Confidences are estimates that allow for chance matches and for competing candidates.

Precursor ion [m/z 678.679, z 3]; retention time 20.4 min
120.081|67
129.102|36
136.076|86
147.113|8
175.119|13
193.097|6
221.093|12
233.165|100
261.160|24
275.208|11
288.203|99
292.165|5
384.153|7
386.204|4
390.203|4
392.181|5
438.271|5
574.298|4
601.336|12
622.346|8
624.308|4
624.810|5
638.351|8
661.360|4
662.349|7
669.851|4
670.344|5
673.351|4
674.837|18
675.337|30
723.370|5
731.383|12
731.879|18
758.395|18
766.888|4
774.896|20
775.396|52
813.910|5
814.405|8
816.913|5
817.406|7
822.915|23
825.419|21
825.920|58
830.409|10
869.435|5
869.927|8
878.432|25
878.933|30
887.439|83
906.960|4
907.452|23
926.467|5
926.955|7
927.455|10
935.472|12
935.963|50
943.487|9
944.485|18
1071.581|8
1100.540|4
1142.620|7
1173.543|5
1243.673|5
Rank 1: FIEEGNTTAKINDYYKK
Confidence: near certain, 99%
Mods: none; Elemental formula: C92H140N22O30; Theoretical neutral mass: 2033.0106 Da; Cleavages seen: 12 of 16; Protein match: Redoxin domain protein (Celly_2267, F0RG96); Protein positions: 431-447; Measured neutral mass: 2033.015 Da
Identified fragments:
* 120.081 = imm. F
* 129.102 = y1-H2O
* 136.076 = imm. Y
* 147.113 = y1
* 233.165 = a2
* 261.160 = b2
* 275.208 = y2
* 292.165 = int. YK
* 390.203 = b3
* 438.271 = y3
* 601.336 = y4
* 758.395 = y13(2+)
* 813.910 = y14-H2O(2+)
* 814.405 = y14-NH3(2+)
* 822.915 = y14(2+)
* 830.409 = y6
* 878.432 = y15-H2O(2+)
* 878.933 = y15-NH3(2+)
* 887.439 = y15(2+)
* 926.467 = y7-NH3
* 943.487 = y7
* 1071.581 = y8
* 1142.620 = y9
* 1243.673 = y10

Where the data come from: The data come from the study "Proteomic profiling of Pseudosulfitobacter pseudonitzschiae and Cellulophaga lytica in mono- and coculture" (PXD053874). The study covers Cellulophaga lytica and Pseudosulfitobacter pseudonitzschiae. The sample: material: cells from agar colonies; medium: RMAR agar (1.2% agar). Digestion enzyme: trypsin. Instrument: Orbitrap Exploris 480; fragmentation: HCD.